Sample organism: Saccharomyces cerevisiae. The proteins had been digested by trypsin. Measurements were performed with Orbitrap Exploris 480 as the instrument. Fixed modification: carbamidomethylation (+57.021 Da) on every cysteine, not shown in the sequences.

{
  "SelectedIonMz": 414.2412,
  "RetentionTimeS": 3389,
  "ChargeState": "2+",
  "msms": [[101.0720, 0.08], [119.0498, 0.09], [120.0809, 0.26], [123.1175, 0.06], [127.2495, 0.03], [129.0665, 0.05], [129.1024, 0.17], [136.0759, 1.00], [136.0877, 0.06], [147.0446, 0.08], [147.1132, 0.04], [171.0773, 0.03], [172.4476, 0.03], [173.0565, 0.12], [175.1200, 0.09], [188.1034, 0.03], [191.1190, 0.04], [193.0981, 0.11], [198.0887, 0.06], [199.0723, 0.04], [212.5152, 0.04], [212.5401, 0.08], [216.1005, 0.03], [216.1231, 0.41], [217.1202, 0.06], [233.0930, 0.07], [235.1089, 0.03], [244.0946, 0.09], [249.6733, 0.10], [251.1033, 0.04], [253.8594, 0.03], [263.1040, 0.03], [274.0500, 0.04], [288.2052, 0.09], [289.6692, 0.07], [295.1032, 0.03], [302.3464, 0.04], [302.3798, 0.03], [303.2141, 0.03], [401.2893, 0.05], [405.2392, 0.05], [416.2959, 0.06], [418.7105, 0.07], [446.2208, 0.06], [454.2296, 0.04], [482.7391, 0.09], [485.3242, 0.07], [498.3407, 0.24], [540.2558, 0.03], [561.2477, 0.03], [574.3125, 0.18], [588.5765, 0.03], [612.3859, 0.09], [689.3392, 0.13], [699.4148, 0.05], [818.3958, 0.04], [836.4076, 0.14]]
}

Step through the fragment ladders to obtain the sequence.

Neutral precursor mass: 826.468 Da, from m/z 414.2412 at charge 2+.

The y-ion series, read from the C-terminus, with a start of 19.018 (water plus a proton):
y1 175.1200: +156.1022 = R
y2 288.2052: +113.0852 = L/I
y3 401.2893: +113.0841 = L/I
y4 498.3407: +97.0514 = P
y5 612.3859: +114.0452 = N
y6 699.4148: +87.0289 = S
Delta mass, final y ion to intact peptide (MH+): 128.06 = Q

This spectrum was matched to QSNPILR, which has a computed mass of 826.466 Da. Note that the steps do not separate L from I.

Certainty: 99%
Identified fragments: y4+ at 498.3407; y4++ at 249.6733; y2+ at 288.2052; y1+ at 175.1200; y5+ at 612.3859; a1+ at 101.0720; b2-H2O+ at 198.0887; y6+ at 699.4148; y3+ at 401.2893; prec-H2O++ at 405.2392; b2-NH3+ at 199.0723; b2+ at 216.1005; a2+ at 188.1034